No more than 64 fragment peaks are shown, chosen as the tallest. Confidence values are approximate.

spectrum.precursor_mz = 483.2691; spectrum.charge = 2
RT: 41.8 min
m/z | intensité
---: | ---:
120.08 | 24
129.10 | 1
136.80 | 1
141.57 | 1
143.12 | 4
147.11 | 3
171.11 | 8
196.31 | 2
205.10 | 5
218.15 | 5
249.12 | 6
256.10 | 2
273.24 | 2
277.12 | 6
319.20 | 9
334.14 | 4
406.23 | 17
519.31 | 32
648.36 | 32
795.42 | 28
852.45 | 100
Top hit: LGFELSTAK
Estimated confidence: 0.99
Theoretical neutral mass: 964.5229 Da
Cleavages seen: 8 of 8
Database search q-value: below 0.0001
Neutral mass: 964.524 Da
Annotation:
ion	m/z
y1	147.11
y2	218.15
y3	319.20
y4	406.23
y5	519.31
y6	648.36
y7	795.42
y8	852.45
b2	171.11
y1-18	129.10
a2	143.12
int GF	205.10
int FE-28	249.12
int FE	277.12
int GFE	334.14
imm. F	120.08

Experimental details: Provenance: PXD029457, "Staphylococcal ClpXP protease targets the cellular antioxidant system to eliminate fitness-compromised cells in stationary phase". This one is from Staphylococcus aureus. The peptides come from proteins digested with trypsin. Spectra from Orbitrap Fusion Lumos.